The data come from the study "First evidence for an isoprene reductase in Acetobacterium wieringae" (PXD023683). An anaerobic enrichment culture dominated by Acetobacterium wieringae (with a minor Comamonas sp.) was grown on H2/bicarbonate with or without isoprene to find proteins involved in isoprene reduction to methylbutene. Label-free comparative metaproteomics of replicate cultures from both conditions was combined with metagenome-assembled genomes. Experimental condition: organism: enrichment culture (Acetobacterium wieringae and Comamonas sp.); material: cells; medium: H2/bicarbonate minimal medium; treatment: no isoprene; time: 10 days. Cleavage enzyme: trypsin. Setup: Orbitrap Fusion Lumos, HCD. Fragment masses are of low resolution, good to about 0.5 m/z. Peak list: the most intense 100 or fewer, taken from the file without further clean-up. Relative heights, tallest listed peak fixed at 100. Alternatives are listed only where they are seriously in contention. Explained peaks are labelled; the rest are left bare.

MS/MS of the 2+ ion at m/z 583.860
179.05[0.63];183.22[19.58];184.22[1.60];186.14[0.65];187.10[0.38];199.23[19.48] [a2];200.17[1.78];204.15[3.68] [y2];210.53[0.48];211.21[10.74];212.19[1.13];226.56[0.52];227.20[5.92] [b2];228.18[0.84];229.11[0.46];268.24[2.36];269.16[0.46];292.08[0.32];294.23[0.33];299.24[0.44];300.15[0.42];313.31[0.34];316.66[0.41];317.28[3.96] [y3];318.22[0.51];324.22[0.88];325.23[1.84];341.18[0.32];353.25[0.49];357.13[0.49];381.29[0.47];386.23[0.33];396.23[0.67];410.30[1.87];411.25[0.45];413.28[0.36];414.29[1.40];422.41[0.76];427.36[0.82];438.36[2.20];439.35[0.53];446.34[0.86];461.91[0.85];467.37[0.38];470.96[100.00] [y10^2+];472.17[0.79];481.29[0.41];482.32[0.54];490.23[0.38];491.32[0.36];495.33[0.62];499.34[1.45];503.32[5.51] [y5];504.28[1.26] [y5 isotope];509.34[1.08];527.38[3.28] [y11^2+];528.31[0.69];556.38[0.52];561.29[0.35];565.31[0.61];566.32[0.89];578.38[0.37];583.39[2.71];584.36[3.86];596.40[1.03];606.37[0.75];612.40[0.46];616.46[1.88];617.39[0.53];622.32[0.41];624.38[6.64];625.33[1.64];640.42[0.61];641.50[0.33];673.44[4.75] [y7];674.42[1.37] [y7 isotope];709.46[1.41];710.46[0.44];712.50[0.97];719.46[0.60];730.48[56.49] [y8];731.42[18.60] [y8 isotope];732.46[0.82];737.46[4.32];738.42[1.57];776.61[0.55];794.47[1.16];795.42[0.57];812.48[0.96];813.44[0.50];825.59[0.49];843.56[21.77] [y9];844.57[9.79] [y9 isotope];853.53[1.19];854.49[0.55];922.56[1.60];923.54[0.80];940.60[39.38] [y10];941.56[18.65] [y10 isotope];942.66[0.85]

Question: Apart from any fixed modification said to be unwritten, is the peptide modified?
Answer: No, none.

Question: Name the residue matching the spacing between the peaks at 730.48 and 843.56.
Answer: A gap of 113.08 fits leucine or isoleucine (L/I), residue mass 113.08.

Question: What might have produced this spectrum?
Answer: LIPLGGLGEIGK [confident]

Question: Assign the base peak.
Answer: The identity of the m/z 470.96 peak is y10^2+: the last 10 residues (PLGGLGEIGK), charge 2+.

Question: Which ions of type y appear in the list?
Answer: y2, y3, y5, y7, y8, y9, y10 and y11.

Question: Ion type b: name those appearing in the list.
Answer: b2.

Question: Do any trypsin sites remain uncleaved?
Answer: None were missed.